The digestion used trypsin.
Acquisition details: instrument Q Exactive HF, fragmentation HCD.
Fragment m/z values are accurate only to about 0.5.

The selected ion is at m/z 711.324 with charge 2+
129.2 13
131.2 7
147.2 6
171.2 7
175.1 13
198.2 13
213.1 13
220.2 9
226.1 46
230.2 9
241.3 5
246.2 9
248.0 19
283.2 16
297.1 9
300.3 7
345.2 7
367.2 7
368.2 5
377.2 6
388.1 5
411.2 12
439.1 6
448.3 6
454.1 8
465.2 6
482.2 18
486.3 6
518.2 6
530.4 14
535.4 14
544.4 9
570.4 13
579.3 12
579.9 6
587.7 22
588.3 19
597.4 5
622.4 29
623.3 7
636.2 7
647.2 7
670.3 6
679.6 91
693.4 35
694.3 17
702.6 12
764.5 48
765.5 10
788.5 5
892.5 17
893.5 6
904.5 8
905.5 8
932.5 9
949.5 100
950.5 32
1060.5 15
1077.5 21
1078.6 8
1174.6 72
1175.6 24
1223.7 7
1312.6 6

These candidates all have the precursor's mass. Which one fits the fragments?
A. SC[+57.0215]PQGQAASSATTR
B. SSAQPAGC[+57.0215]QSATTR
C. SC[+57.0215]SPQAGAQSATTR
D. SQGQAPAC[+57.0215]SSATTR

Choice A, SC[+57.0215]PQGQAASSATTR.

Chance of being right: 0.99
Matched peaks: y1 175.1 | a2 220.2 | b2-H2O 230.2 | b2 248.0 | b3 345.2 | y3 377.2 | y4 448.3 | y5-NH3 518.2 | y11-H2O^2+ or b5 530.4 | y5 535.4 | y12^2+ 587.7 | y6 622.4 | y6 isotope 623.3 | y7 693.4 | y7 isotope 694.3 | prec-H2O^2+ 702.6 | y8 764.5 | y8 isotope 765.5 | y9 892.5 | y9 isotope 893.5 | y10-NH3 932.5 | y10 949.5 | y10 isotope 950.5 | y11-NH3 1060.5 | y11 1077.5 | y11 isotope 1078.6 | y12 1174.6 | y12 isotope 1175.6